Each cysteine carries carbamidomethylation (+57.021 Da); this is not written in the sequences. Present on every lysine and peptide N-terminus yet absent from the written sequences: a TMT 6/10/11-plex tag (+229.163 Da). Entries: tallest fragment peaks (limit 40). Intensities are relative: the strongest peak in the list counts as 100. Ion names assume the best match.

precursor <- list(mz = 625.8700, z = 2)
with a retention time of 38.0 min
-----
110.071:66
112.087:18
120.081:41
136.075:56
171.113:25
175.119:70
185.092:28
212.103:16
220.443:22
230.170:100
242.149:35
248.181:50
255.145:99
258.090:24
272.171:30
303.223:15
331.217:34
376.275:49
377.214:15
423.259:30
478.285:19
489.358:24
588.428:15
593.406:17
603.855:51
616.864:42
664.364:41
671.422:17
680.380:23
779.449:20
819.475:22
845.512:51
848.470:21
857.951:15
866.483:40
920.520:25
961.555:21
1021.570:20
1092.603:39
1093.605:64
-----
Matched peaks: 112.087: immonium R-NH3, 120.081: immonium F, 175.119: y1, 230.170: intact tag, 255.145: y2-NH3, 272.171: y2, 303.223: a1, 331.217: b1, 616.864: p-H2O++, 680.380: b4, 779.449: b5, 819.475: y7, 848.470: b6-H2O, 866.483: b6, 920.520: y8, 961.555: b7-H2O
Candidates:
#1 TTFTVSLPR	near certain
PTMs: only the fixed ones
Molecular formula: C54[13C]4H96N13[15N]O16
Mass error: +1.7 ppm
Matched intensity: 44%
Bonds covered: 7 of 8
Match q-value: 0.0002
Measured neutral mass: 1249.725 Da
Order not fixed by the main ion series: F3-T4

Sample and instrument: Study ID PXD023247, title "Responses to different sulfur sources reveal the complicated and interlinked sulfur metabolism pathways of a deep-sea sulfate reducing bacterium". The sample was prepared from Oceanidesulfovibrio marinus. Sample conditions: run type: fraction series; strain: CS1; material: cells. Protein digestion was performed with trypsin. Instrument = Q Exactive Plus; fragmentation = HCD.